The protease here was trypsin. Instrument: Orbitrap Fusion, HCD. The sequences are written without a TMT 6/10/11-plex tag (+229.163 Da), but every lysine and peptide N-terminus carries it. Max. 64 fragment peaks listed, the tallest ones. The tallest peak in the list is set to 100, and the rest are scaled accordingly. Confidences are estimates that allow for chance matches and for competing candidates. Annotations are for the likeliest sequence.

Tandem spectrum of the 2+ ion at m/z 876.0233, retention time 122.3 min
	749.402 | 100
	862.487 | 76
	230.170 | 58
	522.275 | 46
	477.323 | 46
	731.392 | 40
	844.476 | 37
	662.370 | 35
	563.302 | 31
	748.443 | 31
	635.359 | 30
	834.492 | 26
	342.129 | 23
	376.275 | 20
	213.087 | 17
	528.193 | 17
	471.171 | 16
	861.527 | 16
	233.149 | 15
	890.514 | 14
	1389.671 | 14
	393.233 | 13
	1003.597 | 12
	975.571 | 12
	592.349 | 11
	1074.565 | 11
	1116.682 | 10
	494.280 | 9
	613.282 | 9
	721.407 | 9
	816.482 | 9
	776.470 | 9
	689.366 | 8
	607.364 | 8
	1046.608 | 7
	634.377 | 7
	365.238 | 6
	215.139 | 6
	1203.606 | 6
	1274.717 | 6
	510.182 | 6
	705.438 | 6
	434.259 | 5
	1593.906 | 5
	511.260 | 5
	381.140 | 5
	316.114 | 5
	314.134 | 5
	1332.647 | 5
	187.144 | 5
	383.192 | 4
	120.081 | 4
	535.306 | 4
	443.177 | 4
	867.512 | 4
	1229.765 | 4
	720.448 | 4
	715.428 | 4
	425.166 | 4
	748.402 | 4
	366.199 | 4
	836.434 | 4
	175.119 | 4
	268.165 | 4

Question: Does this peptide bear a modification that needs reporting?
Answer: No, there is none to report.

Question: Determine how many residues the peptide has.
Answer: Number of residues: 11.

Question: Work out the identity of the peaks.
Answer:
ion	m/z
y1 +K	376.275
y2 +T	477.323
y3 +D	592.349
y4 +L	705.438
y5 +A	776.470
y6 +N	890.514
y7 +L	1003.597
y8 +L	1116.682
y9 +I	1229.765
b1 +Y	393.233
b2 +E	522.275
b3 +I	635.359
b4 +L	748.443
b5 +L	861.527
b6 +N	975.571
b7 +A	1046.608
b9 +LD	1274.717
a1	365.238
a2	494.280
a3	607.364
a4	720.448
precursor-NH3^2	867.512
tag ion	230.170

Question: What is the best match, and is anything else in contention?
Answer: YEILLNALDTK
Certainty: 0.99